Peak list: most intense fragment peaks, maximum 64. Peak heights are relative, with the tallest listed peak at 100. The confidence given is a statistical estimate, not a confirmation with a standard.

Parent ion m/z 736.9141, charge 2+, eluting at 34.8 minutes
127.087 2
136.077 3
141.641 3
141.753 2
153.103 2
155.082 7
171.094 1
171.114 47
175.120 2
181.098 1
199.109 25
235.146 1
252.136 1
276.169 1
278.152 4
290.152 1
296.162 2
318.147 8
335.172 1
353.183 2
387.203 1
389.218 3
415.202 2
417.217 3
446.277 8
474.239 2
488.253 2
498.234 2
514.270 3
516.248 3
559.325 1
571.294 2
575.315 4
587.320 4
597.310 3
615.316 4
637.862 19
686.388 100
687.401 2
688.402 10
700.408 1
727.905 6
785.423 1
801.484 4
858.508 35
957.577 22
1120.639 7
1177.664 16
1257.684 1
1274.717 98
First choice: TPPGYVGILEGITR (secure)
PTMs: none
Chemical formula: C67H109N17O20
Theoretical neutral mass: 1471.8035 Da
Intensity explained: 96%
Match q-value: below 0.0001
Source protein: Branched-chain-amino-acid aminotransferase (ilvE, A0A8S0WG78)
Position in protein: 200-213
Species: Acididesulfobacillus acetoxydans
Observed mass: 1471.814 Da
Order not shown by the fragments: G11-I12
Peak annotations:
127.087 2 internal PG-CO
136.077 3 imm(Y)
141.641 3 unassigned
141.753 2 unassigned
153.103 2 unassigned
155.082 7 internal PG
171.094 1 unassigned
171.114 47 a2
175.120 2 y1
181.098 1 b2-H2O
199.109 25 b2
235.146 1 unassigned
252.136 1 internal PPG
276.169 1 y2
278.152 4 b3-H2O
290.152 1 unassigned
296.162 2 b3
318.147 8 internal PGY
335.172 1 b4-H2O
353.183 2 b4
387.203 1 unassigned
389.218 3 unassigned
415.202 2 internal PPGY
417.217 3 internal PGYV
446.277 8 y4
474.239 2 internal PGYVG
488.253 2 a5
498.234 2 b5-H2O
514.270 3 internal PPGYV
516.248 3 b5
559.325 1 unassigned
571.294 2 internal PPGYVG
575.315 4 y5
587.320 4 a6
597.310 3 b6-H2O
615.316 4 b6
637.862 19 y12 2+
686.388 100 y13 2+
687.401 2 unassigned
688.402 10 y6
700.408 1 unassigned
727.905 6 precursor-H2O 2+
785.423 1 b8
801.484 4 y7
858.508 35 y8
957.577 22 y9
1120.639 7 y10
1177.664 16 y11
1257.684 1 y12-NH3
1274.717 98 y12

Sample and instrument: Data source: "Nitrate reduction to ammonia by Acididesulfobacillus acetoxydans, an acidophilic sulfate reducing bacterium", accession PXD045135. The sample material stems from Acididesulfobacillus acetoxydans. Experimental condition: strain: DSM 29876; material: cells; medium: anoxic basal medium with glycerol and yeast extract; time: mid-exponential phase; treatment: sulfate as electron acceptor (20 mM sulfate). Proteins were digested with trypsin. Instrument: Orbitrap Exploris 480; fragmentation: HCD.